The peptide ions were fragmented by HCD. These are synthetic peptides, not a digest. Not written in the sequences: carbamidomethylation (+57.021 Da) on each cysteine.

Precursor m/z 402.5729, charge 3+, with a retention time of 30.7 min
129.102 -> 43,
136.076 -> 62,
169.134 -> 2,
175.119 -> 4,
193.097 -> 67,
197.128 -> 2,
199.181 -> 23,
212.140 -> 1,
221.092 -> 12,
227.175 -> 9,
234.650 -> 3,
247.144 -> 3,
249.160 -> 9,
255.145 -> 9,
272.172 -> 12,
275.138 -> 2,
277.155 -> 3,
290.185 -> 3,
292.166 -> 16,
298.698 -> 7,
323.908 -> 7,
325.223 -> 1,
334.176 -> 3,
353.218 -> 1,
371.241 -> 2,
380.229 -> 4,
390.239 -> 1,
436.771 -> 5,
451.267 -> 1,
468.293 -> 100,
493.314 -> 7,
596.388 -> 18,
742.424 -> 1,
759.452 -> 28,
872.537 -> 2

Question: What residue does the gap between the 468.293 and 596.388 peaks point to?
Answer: Observed difference: 128.095. Matching residue: lysine (K). Residue mass: 128.095.

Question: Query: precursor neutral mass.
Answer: Result 1204.697 Da; calc: (m/z − 1.00728) × 3.

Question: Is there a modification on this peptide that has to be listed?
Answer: None to report.

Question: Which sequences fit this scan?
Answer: GYLIYKPVPR
Match confidence: near certain

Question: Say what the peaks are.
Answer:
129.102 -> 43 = ?,
136.076 -> 62 = immonium Y,
169.134 -> 2 = internal PV-CO,
175.119 -> 4 = y(1),
193.097 -> 67 = a(2),
197.128 -> 2 = internal PV,
199.181 -> 23 = internal LI-CO,
212.140 -> 1 = ?,
221.092 -> 12 = b(2),
227.175 -> 9 = internal LI,
234.650 -> 3 = y(4)(2+),
247.144 -> 3 = ?,
249.160 -> 9 = internal YL-CO,
255.145 -> 9 = y(2)-NH3,
272.172 -> 12 = y(2),
275.138 -> 2 = ?,
277.155 -> 3 = internal YL,
290.185 -> 3 = y(5)-NH3(2+),
292.166 -> 16 = internal YK,
298.698 -> 7 = y(5)(2+),
323.908 -> 7 = ?,
325.223 -> 1 = internal KPV,
334.176 -> 3 = b(3),
353.218 -> 1 = ?,
371.241 -> 2 = y(3),
380.229 -> 4 = y(6)(2+),
390.239 -> 1 = internal YLI,
436.771 -> 5 = y(7)(2+),
451.267 -> 1 = y(4)-NH3,
468.293 -> 100 = y(4),
493.314 -> 7 = y(8)(2+),
596.388 -> 18 = y(5),
742.424 -> 1 = y(6)-NH3,
759.452 -> 28 = y(6),
872.537 -> 2 = y(7)

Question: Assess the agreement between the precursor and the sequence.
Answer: The m/z calculates to 402.5729, so the error is 0.0 ppm.